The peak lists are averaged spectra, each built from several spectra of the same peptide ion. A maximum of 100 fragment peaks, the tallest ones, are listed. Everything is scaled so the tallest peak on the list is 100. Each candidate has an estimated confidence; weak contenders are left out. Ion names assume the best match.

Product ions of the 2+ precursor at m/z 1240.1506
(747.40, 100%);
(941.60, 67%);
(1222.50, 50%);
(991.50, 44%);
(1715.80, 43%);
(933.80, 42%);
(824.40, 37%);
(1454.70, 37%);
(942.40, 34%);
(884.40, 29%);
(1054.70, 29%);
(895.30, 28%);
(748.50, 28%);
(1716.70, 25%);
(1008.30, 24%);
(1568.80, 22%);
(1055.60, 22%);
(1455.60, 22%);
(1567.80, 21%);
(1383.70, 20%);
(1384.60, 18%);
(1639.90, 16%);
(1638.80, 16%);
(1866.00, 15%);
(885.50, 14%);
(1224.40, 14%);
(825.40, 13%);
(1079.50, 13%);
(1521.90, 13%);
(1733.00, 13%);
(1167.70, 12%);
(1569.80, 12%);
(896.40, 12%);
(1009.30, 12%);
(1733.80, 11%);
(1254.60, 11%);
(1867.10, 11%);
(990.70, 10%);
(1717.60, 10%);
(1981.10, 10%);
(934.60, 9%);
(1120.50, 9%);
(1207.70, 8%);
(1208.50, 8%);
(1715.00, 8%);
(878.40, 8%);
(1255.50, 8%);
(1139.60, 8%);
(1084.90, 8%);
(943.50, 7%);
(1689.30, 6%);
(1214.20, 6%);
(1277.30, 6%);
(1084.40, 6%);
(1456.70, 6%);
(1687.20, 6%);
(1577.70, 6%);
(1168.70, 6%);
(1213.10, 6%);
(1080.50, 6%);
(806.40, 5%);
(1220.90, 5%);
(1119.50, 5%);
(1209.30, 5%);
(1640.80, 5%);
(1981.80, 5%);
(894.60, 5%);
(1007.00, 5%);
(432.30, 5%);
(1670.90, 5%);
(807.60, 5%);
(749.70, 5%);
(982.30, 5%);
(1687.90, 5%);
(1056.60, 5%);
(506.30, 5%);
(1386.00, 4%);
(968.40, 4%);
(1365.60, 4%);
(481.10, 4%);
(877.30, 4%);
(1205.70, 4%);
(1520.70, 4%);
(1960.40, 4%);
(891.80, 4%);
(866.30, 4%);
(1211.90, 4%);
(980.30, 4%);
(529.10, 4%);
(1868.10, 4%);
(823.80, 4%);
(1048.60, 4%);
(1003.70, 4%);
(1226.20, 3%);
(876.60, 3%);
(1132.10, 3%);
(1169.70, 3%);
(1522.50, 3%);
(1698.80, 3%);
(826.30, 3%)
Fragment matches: 432.30 is y4, 747.40 is y7, 748.50 is y7 13C, 824.40 is b8-17, 825.40 is b8-17 13C, 876.60 is y17(2+), 884.40 is y8, 885.50 is y8 13C, 895.30 is b9-17, 896.40 is b9-17 13C, 933.80 is y18(2+), 941.60 is y9, 942.40 is y9 13C, 991.50 is y19(2+), 1048.60 is y20(2+), 1054.70 is y10, 1055.60 is y10 13C, 1079.50 is b11-17, 1080.50 is b11-17 13C, 1167.70 is y11, 1168.70 is y11 13C, 1254.60 is y12, 1255.50 is y12 13C, 1365.60 is y13-18, 1383.70 is y13, 1384.60 is y13 13C, 1454.70 is y14, 1455.60 is y14 13C, 1520.70 is b15-18, 1567.80 is y15, 1568.80 is y15 13C, 1577.70 is b16-18, 1638.80 is y16, 1639.90 is y16 13C, 1715.80 is b17-17, 1716.70 is b17-17 13C, 1733.00 is b17, 1733.80 is b17 13C, 1866.00 is y18, 1867.10 is y18 13C, 1981.10 is y19
Leading candidate: QALADDNLALAESLLGHPFAISGR
Assignment confidence: very strong, 99%
Theoretical neutral mass: 2478.2867 Da
Residues whose order the peaks leave open: Q1-A4, P18-A20, I21-R24

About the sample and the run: Derived from Escherichia coli. Fragmentation type: CID. Fragment tolerance: 0.5 m/z.